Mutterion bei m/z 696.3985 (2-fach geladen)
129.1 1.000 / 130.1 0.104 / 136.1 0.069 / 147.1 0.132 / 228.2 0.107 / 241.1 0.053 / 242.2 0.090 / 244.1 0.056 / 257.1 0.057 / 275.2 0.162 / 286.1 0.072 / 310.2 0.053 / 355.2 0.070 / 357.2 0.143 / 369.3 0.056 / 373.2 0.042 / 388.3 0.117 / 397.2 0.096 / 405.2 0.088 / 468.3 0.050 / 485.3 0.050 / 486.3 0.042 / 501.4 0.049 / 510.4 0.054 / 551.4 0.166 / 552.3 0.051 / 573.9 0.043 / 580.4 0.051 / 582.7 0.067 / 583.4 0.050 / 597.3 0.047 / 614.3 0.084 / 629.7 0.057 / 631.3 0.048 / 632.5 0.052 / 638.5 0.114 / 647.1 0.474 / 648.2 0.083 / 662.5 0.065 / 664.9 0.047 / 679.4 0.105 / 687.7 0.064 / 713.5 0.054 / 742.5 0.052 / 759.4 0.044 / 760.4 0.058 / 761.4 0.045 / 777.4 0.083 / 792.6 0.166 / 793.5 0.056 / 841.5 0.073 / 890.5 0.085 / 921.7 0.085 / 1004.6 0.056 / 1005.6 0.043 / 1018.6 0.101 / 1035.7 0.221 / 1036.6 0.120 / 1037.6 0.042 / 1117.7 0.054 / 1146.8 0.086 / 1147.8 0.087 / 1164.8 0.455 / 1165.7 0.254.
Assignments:
m/z 147.1: y1 +K
m/z 275.2: y2 +Q
m/z 242.2: b2 +QL
m/z 355.2: b3 +L
m/z 468.3: b4 +L
m/z 1117.7: b9
m/z 129.1: y1-H2O
m/z 257.1: y2-H2O
m/z 583.4: y10-H3PO4++
m/z 551.4: b5-H3PO4
m/z 631.3: b5-H2O
m/z 777.4: b7-H3PO4
m/z 890.5: b8-H3PO4
m/z 1147.8: b10-H3PO4
m/z 647.1: parent-H3PO4++
m/z 552.3: b5-H3PO4 iso1
Best match: QLLLT(ph)LLLQ(deam)QK (95%)
Modified residues: phosphorylation on T5 and deamidation on Q9
Calculated mass: 1390.7837 Da
Precursor mass error: -0.9 ppm
Intensity explained: 39%
Cleavages seen: 5 of 10
Neutral mass: 1390.782 Da

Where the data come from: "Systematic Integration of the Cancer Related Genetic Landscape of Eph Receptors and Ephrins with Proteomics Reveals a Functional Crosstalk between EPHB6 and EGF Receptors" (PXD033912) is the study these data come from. The sample analysed here came from Homo sapiens. The sample: strain: HEK293 Flp-In T-REx; material: cells; extract: streptavidin pulldown (BioID). Acquired on Orbitrap Fusion. MS2 resolution: low (0.5 m/z tolerance).